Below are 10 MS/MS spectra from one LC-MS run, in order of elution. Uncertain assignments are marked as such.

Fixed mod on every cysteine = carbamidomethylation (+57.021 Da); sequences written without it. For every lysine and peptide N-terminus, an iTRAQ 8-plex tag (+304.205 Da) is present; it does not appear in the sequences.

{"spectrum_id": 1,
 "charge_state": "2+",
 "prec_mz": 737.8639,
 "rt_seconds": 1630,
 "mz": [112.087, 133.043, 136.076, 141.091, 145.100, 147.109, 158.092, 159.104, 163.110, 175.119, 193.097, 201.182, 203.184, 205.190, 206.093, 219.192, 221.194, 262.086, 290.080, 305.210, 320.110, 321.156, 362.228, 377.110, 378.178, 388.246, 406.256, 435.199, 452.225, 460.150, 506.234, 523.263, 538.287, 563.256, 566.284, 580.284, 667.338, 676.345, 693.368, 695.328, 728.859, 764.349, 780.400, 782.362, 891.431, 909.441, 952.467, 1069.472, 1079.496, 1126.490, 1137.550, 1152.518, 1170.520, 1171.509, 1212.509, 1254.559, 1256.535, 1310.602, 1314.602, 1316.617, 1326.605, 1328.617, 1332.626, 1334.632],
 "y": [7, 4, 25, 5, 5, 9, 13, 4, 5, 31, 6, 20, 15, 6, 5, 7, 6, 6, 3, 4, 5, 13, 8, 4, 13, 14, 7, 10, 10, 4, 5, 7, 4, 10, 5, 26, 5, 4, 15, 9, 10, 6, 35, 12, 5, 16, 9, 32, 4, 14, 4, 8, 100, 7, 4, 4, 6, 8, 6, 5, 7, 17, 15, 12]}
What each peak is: y(1) +R at 175.12, y(4) +GGY at 452.23, y(5) +A at 523.26, y(6) +G at 580.28, y(7) +L at 693.37, y(8) +S at 780.40, y(9) +E at 909.44, y(10) +C at 1069.47, b(1) +T at 406.26, b(3) +CE at 695.33, b(4) +S at 782.36, b(6) +LG at 952.47, b(9) +AGG at 1137.55, y(1)-NH3 at 158.09, y(2)-NH3 at 321.16, y(3)-NH3 at 378.18, y(4)-NH3 at 435.20, y(5)-NH3 at 506.23, y(6)-NH3 at 563.26, y(7)-NH3 at 676.35, y(9)-H2O at 891.43, b(4)-H2O at 764.35, a(3) at 667.34, precursor-H2O 2+ at 728.86, int. CE-CO at 262.09, int. CE at 290.08, int. CES at 377.11, immonium R-NH3 at 112.09, immonium C(cam) at 133.04, immonium Y at 136.08, intact tag at 305.21
Ranking:
1. TCESLGAGGYR	almost certain, 99%
Calculated mass: 1473.7189 Da

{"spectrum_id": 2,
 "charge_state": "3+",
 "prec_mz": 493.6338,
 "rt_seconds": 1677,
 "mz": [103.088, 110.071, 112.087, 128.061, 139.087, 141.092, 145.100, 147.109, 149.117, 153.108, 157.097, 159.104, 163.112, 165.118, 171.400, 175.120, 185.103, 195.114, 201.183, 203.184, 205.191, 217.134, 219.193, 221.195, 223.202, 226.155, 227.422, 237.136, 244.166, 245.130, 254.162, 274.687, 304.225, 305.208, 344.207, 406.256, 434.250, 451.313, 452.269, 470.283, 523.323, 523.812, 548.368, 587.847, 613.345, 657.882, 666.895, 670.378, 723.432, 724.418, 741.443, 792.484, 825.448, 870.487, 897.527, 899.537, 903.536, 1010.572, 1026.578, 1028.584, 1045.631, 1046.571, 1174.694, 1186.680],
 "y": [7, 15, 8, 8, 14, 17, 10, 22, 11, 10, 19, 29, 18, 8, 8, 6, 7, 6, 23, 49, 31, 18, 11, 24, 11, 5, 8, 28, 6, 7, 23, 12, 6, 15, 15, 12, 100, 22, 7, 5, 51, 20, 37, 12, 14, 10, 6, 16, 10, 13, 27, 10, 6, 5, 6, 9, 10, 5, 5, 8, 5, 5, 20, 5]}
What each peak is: y(1) +K at 451.31, y(2) +P at 548.37, y(2) 2+ at 274.69, y(4) +PF at 792.48, y(6) +PR at 1045.63, y(6) 2+ at 523.32, b(1) +E at 434.25, b(3) 2+ +PR at 344.21, b(6) +PFP at 1028.58, b(3)-NH3 at 670.38, b(6)-H2O at 1010.57, a(1) at 406.26, immonium R-NH3 at 112.09, intact tag at 305.21
Ranking:
1. EPRPFPK	more likely than not, 80%

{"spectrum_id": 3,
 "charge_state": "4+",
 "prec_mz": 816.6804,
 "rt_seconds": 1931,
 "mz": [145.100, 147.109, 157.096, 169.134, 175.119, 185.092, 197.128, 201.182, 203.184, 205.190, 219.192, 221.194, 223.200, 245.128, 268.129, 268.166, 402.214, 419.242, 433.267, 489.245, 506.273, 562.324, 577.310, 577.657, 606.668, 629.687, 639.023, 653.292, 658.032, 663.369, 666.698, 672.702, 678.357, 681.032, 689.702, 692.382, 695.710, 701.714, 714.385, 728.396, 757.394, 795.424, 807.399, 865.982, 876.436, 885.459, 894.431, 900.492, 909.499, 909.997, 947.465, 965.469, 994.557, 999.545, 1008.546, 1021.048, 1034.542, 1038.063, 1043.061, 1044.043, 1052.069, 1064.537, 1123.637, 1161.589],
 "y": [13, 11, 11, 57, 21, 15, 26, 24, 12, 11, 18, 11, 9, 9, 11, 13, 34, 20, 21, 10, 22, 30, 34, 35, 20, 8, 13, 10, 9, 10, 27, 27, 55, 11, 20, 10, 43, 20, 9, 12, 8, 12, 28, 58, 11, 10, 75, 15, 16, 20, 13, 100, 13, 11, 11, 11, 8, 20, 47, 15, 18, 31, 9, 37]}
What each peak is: y(1) +R at 175.12, y(3) +PF at 419.24, y(4) +S at 506.27, y(5) +A at 577.31, y(6) +T at 678.36, y(7) +E at 807.40, y(8) +S at 894.43, y(9) +A at 965.47, y(10) +V at 1064.54, y(11) +P at 1161.59, b(1) +Q at 433.27, b(10) 2+ at 865.98, b(10) 3+ at 577.66, b(11) 2+ +S at 909.50, b(11) 3+ at 606.67, b(12) 3+ +P at 639.02, b(13) 2+ +T at 1008.55, b(13) 3+ at 672.70, b(14) 2+ +S at 1052.07, b(14) 3+ at 701.71, y(3)-NH3 at 402.21, y(4)-NH3 at 489.25, y(4)-NH3 2+ at 245.13, y(9)-H2O at 947.47, b(11)-H2O 2+ at 900.49, b(13)-H2O 2+ at 999.55, b(14)-H2O 2+ at 1043.06, int. SP-CO at 157.10, int. PV-CO at 169.13, int. SP at 185.09, int. PV at 197.13, int. PVA at 268.17, b(11) 2+ M+1 at 910.00
Ranking:
1. QEKEPARPADSPTSPVASETASPFR	almost certain, 99%
Calculated mass: 3262.7043 Da

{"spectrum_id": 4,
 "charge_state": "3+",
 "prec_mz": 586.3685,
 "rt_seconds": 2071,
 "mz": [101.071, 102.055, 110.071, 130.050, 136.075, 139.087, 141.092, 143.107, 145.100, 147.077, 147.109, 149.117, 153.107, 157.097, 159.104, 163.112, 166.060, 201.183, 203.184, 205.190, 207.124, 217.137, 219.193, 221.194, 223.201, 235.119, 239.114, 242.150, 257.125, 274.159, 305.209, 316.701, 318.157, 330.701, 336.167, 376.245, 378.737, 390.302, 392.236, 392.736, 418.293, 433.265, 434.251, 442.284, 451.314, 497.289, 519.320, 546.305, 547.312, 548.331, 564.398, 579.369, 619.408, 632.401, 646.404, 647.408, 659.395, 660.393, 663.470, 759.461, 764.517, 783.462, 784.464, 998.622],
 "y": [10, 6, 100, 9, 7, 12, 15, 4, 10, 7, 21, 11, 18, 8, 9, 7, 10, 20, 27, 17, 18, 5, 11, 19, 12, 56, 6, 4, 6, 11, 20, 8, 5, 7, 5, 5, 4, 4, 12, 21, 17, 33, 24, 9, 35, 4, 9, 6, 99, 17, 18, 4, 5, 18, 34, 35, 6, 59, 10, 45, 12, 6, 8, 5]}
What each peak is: y(1) +K at 451.31, y(2) +I at 564.40, y(3) +V at 663.47, y(4) +T at 764.52, y(6) +PH at 998.62, b(1) +Q at 433.27, b(2) +N at 547.31, b(3) +I at 660.39, b(4) +V at 759.46, b(6) 2+ +PH at 497.29, y(5)-H2O 2+ at 442.28, a(2) at 519.32, a(3) at 632.40, int. PH-CO at 207.12, int. PH at 235.12, int. HT at 239.11, immonium Q at 101.07, immonium H at 110.07, intact tag at 305.21
Ranking:
1. QNIVPHTVIK	almost certain, 99%
Calculated mass: 1756.0821 Da

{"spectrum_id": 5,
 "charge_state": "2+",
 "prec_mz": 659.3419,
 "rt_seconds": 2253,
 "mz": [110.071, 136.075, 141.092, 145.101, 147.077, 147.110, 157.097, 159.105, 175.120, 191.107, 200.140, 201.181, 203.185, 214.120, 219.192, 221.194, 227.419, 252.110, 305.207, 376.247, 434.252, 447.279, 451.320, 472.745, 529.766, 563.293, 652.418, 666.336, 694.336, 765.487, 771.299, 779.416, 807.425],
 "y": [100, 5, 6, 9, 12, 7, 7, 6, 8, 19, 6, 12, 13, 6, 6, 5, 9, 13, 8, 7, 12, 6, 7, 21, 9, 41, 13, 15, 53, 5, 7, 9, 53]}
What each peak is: y(1) +Q at 147.08, b(1) +E at 434.25, b(2) +E at 563.29, b(3) +M at 694.34, b(4) +I at 807.43, b(5) 2+ +H at 472.75, b(6) 2+ +N at 529.77, a(3) at 666.34, int. HN at 252.11, immonium H at 110.07
Ranking:
1. EEMIHNLQ	almost certain, 98%
Calculated mass: 1316.6701 Da

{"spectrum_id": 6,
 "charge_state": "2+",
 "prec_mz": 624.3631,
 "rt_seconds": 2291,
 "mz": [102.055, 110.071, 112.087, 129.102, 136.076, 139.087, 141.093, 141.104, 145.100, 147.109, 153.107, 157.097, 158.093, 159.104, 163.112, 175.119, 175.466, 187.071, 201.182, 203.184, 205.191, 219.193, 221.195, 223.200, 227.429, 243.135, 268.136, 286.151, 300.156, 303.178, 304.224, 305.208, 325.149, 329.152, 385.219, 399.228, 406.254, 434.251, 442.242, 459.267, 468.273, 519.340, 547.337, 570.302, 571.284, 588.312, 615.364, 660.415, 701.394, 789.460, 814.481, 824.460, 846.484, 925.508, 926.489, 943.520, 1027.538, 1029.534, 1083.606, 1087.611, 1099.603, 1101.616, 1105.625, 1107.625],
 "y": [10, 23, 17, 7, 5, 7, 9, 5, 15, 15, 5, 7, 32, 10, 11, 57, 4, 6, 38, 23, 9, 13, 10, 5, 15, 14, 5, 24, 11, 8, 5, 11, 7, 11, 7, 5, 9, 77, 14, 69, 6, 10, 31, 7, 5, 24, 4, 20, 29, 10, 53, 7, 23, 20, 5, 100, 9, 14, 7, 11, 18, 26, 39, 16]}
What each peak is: y(1) +R at 175.12, y(3) +GA at 303.18, y(5) +GV at 459.27, y(6) +E at 588.31, y(7) +L at 701.39, y(8) +L at 814.48, b(1) +E at 434.25, b(2) +L at 547.34, b(3) +L at 660.42, b(4) +E at 789.46, b(5) +G at 846.48, y(1)-NH3 at 158.09, y(3)-NH3 at 286.15, y(4)-NH3 at 385.22, y(5)-NH3 at 442.24, y(6)-H2O at 570.30, y(6)-NH3 at 571.28, y(8)-NH3 2+ at 399.23, a(1) at 406.25, a(2) at 519.34, precursor-H2O 2+ at 615.36, int. GV-CO at 129.10, int. GV at 157.10, int. EG at 187.07, int. LE at 243.14, int. LEG at 300.16, immonium E at 102.06, immonium R-NH3 at 112.09
Ranking:
1. ELLEGVGAR	almost certain, 99%
Calculated mass: 1246.7188 Da

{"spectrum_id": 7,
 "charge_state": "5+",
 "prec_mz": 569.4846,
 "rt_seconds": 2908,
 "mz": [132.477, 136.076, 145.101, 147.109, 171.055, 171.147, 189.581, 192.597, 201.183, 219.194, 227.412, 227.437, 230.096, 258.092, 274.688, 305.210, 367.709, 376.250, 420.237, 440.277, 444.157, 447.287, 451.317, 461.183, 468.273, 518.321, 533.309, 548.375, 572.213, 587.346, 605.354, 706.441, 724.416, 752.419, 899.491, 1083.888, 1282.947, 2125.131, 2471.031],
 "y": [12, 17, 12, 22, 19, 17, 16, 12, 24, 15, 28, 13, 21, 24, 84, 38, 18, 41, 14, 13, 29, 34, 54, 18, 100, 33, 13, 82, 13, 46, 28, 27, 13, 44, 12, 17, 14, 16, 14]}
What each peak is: y(1) +K at 451.32, y(2) +P at 548.38, y(2) 2+ at 274.69, b(1) +A at 376.25, b(2) +A at 447.29, b(3) +A at 518.32, b(4) +S at 605.35, b(5) +F at 752.42, b(6) +F at 899.49, b(4)-H2O at 587.35, int. PC-CO at 230.10, int. PC at 258.09, int. PCAD at 444.16, int. PCADQ at 572.21, intact tag at 305.21
Ranking:
1. AAASFFSASCVPCADQSSFPK	highly likely, 90%
Calculated mass: 2842.3880 Da

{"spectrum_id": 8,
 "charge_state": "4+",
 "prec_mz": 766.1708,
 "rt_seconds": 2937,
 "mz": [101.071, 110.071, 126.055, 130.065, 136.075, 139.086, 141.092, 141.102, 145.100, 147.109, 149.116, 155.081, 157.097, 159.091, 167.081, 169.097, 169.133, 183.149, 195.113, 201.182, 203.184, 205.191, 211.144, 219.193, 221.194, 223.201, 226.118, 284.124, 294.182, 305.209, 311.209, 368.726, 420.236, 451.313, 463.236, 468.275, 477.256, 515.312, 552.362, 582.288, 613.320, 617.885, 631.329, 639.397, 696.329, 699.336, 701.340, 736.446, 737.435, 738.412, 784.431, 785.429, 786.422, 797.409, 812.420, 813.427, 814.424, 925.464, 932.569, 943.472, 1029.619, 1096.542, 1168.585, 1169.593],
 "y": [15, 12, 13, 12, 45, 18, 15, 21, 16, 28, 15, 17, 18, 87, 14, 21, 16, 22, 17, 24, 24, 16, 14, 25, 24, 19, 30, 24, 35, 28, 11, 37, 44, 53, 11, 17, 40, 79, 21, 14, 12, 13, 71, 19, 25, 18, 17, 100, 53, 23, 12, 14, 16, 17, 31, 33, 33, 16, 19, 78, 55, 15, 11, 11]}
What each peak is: y(1) +K at 451.31, y(2) +T at 552.36, y(3) +S at 639.40, y(4) +P at 736.45, y(4) 2+ at 368.73, y(6) +PV at 932.57, y(7) +P at 1029.62, y(7) 2+ at 515.31, b(1) +D at 420.24, b(2) +G at 477.26, b(4) +PG at 631.33, b(7) +PSQ at 943.47, b(10) +PAG at 1168.59, b(4)-H2O at 613.32, b(6)-H2O at 797.41, b(7)-H2O at 925.46, int. PAG at 226.12, immonium Q at 101.07, intact tag at 305.21, b(10) M+1 at 1169.59
Ranking:
1. DGPGPSQPAGLGADNPLLAPPVPSTK	highly likely, 90%
Calculated mass: 3060.6705 Da

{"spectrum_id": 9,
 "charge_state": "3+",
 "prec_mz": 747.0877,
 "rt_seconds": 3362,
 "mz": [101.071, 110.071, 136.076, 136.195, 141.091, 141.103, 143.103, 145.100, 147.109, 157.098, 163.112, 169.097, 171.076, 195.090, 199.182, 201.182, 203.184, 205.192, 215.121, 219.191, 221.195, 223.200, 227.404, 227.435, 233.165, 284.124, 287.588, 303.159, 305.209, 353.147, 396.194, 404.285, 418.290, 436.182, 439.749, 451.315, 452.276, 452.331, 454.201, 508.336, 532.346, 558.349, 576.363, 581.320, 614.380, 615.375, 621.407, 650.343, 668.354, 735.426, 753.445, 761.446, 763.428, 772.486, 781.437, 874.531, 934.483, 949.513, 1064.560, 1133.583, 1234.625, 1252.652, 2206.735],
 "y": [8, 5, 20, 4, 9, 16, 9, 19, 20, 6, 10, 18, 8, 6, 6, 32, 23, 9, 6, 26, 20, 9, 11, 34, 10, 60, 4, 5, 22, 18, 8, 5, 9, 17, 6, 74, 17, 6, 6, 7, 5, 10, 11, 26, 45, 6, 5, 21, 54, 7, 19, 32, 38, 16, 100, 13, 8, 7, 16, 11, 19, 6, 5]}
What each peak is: y(1) +K at 451.32, y(2) +Y at 614.38, y(3) +F at 761.45, y(4) +I at 874.53, b(1) +F at 452.28, b(2) +E at 581.32, b(3) +S at 668.35, b(4) +L at 781.44, b(6) +PA at 949.51, b(7) +D at 1064.56, b(3)-H2O at 650.34, b(4)-H2O at 763.43, b(8)-H2O at 1133.58, b(9)-H2O at 1234.63, a(4) at 753.45, int. PA-CO at 141.10, int. PA at 169.10, int. PAD at 284.12, immonium Y at 136.08, intact tag at 305.21
Ranking:
1. FESLPADSTLIFYK	almost certain, 99%
Calculated mass: 2238.2397 Da

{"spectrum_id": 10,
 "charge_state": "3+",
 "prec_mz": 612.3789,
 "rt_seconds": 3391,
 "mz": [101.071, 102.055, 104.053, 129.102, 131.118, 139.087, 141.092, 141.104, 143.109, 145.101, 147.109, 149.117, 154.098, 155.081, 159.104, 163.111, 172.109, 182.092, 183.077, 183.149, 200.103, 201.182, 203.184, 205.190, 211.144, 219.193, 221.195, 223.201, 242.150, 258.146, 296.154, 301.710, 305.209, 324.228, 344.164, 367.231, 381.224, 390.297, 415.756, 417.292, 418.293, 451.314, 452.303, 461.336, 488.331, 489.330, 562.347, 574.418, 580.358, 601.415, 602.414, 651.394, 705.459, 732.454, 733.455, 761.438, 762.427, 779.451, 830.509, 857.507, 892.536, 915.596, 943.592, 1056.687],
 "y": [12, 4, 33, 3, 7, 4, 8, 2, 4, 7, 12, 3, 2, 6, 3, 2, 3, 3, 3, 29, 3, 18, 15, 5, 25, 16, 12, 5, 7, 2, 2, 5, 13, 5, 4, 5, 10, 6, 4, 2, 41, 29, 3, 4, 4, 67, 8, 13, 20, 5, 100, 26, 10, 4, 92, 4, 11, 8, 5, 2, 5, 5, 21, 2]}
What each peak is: y(1) +K at 451.31, y(2) +E at 580.36, y(3) +A at 651.39, y(4) +Q at 779.45, y(5) +L at 892.54, b(1) +I at 418.29, b(2) +A at 489.33, b(3) +L at 602.41, b(4) +M at 733.46, b(5) +P at 830.51, b(6) +L at 943.59, y(2)-H2O at 562.35, y(4)-H2O at 761.44, y(4)-NH3 at 762.43, y(4)-H2O 2+ at 381.22, a(1) at 390.30, a(2) at 461.34, a(3) at 574.42, a(4) at 705.46, a(6) at 915.60, int. QA-CO at 172.11, int. PL-CO at 183.15, int. QA at 200.10, int. PL at 211.14, int. LQ at 242.15, int. PLL at 324.23, immonium Q at 101.07, immonium E at 102.06, immonium M at 104.05, intact tag at 305.21
Ranking:
1. IALMPLLQAEK	almost certain, 99%
Calculated mass: 1834.1212 Da

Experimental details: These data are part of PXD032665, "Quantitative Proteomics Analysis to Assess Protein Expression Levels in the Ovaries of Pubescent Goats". The sample was sourced from Capra hircus. Digestion was done with trypsin. These spectra were measured on Q Exactive HF.